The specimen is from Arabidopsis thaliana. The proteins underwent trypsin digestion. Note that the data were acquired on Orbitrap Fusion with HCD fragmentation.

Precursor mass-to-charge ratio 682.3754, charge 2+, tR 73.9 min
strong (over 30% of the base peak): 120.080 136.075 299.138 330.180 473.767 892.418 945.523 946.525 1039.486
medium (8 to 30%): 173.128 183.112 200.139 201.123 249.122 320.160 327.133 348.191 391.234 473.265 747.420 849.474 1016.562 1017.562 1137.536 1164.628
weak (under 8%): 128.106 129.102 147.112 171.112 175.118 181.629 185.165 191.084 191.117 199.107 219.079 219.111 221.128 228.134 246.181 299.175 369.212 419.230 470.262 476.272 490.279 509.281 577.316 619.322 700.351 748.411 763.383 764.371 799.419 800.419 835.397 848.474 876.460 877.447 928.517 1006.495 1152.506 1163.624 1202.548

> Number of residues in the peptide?
Number of residues: 13.

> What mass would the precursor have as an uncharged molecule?
Take the m/z, subtract 1.00728, multiply what remains by 2, and you get 1362.736 Da.

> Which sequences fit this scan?
VTFAPTGLTTEVK
Posterior probability: 99%

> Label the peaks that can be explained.
- F immonium, 120.080
- y1-H2O, 129.102
- y1, 147.112
- a2, 173.128
- b2-H2O, 183.112
- b2, 201.123
- y2, 246.181
- int. TFA, 320.160
- b3-H2O, 330.180
- b3, 348.191
- int. PTGL, 369.212
- a4, 391.234
- b4, 419.230
- int. PTGLT, 470.262
- y9^2, 473.265
- y4, 476.272
- y5, 577.316
- y7, 747.420
- y8, 848.474
- y9, 945.523
- y10, 1016.562
- y11, 1163.624